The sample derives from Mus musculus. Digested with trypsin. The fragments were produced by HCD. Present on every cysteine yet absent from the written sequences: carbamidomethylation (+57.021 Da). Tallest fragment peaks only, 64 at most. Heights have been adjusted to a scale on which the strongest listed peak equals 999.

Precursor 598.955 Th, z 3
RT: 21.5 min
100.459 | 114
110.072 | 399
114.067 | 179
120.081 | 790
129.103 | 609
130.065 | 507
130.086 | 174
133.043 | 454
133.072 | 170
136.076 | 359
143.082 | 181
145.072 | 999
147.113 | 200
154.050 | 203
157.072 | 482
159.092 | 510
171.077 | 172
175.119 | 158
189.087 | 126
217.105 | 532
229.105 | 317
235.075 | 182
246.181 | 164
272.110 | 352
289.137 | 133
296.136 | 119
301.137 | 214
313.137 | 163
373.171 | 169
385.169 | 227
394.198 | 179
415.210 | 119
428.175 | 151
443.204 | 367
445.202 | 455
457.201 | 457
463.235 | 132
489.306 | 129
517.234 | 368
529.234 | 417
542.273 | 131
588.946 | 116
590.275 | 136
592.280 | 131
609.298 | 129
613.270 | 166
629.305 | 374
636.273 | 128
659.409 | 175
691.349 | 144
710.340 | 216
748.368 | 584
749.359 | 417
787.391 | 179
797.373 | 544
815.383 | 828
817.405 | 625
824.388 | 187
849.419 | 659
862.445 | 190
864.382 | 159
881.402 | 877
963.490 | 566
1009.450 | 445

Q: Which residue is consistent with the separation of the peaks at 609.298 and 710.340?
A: It works out to 101.042, which fits threonine (T) (residue mass 101.048).

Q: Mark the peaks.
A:
- y(1) +K, 147.113
- y(2) +V, 246.181
- y(5) +SM[+15.9949]E, 609.298
- y(6) +T, 710.340
- y(7) +N, 824.388
- y(8) +G, 881.402
- b(4), 443.204
- b(5) +V, 542.273
- b(6) +S, 629.305
- b(7) +W, 815.383
- y(1)-18, 129.103
- y(1)-17, 130.086
- y(8)-64, 817.405
- y(8)-17, 864.382
- b(7)-18, 797.373
- a(4), 415.210
- a(7), 787.391
- int. TGH, 296.136
- immonium H, 110.072
- immonium F, 120.081
- immonium W, 159.092

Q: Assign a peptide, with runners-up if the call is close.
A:
1. FTGHVSWVGNTSM[+15.9949]EVK: 99%